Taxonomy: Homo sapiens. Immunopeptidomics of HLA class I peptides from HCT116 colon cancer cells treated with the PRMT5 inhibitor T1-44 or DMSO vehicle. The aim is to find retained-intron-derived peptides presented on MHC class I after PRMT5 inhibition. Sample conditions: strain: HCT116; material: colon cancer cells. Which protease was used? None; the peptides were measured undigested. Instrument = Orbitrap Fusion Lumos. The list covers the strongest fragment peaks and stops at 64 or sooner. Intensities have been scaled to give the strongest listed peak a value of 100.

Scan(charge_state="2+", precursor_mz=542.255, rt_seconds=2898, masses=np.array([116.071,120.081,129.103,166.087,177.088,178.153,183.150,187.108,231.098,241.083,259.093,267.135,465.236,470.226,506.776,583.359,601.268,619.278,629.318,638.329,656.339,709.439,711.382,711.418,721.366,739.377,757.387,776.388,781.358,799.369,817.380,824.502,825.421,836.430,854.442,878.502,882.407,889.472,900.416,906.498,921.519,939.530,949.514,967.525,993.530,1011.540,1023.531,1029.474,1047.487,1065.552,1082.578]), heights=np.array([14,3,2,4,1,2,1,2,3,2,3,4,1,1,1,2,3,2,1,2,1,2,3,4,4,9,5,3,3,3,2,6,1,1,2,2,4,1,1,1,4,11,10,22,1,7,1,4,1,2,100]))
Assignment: EEKTMPTTF
Reliability: high
Formula: C47H74N10O17S
Backbone bonds with an ion: 4 of 8
Protein match: Asparagine synthetase domain-containing protein 1 (ASNSD1, Q9NWL6)
Position in protein: 359-367
Protein's organism: Homo sapiens
Measured neutral mass: 1082.495 Da
Annotated peaks:
mz,ion
166.087,y1
267.135,y2
465.236,y4
825.421,y7
259.093,b2
619.278,b5
817.380,b7
241.083,b2-18
470.226,b4-18
601.268,b5-18
799.369,b7-18
900.416,b8-18
231.098,a2
120.081,imm F